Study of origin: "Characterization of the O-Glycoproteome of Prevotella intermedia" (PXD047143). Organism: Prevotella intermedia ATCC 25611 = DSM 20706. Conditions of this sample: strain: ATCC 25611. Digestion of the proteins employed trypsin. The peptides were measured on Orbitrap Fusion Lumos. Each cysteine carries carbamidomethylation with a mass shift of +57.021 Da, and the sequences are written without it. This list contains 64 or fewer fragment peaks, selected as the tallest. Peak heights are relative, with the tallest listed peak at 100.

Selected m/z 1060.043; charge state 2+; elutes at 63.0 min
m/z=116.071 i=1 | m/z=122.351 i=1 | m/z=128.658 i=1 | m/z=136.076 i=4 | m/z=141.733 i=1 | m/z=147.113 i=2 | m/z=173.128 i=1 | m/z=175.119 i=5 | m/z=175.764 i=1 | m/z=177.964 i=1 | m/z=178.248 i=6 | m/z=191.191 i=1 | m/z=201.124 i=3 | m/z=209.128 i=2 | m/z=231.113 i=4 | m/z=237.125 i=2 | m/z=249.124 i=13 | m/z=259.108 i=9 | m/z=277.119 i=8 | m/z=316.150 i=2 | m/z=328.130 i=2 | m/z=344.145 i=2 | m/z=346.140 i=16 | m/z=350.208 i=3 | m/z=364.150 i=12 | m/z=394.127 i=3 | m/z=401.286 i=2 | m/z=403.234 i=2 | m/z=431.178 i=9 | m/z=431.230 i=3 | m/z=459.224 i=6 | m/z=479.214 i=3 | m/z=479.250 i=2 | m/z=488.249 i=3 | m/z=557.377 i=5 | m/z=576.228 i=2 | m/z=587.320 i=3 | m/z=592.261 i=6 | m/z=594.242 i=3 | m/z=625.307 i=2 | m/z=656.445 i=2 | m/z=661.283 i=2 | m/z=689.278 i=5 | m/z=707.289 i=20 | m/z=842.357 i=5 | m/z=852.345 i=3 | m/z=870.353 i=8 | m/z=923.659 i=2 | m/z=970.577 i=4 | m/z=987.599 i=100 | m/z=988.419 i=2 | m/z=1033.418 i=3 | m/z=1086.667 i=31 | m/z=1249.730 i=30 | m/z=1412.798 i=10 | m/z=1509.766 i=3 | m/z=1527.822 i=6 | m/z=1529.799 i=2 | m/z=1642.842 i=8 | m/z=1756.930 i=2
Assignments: 175.12 [y1+ +R], 401.29 [y3+ +LI], 557.38 [y5+ +GV], 656.45 [y6+ +V], 987.60 [y9+ +PAY], 1086.67 [y10+ +V], 1249.73 [y11+ +Y], 1412.80 [y12+ +Y], 1527.82 [y13+ +D], 1642.84 [y14+ +D], 277.12 [b2+ +[Acetyl]-AY], 364.15 [b3+ +S], 592.26 [b5+ +LD], 707.29 [b6+ +D], 870.35 [b7+ +Y], 1033.42 [b8+ +Y], 970.58 [y9-NH3+], 259.11 [b2-H2O+], 346.14 [b3-H2O+], 459.22 [b4-H2O+], 689.28 [b6-H2O+], 852.35 [b7-H2O+], 249.12 [a2+], 842.36 [a7+], 173.13 [SL-CO internal], 201.12 [SL internal], 316.15 [SLD internal], 344.15 [LDD internal], 394.13 [DDY internal], 431.18 [SLDD internal], 431.23 [YVPA internal], 479.21 [YSLD internal], 488.25 [PAYVG internal], 587.32 [PAYVGV internal], 136.08 [imm Y]
Top hit: [Acetyl]-AYSLDDYYVPAYVGVLIR - 85%
Modifications: acetylation on the N-terminus; Calculated mass: 2118.0674 Da; Species: Prevotella intermedia; Precursor neutral mass: 2118.071 Da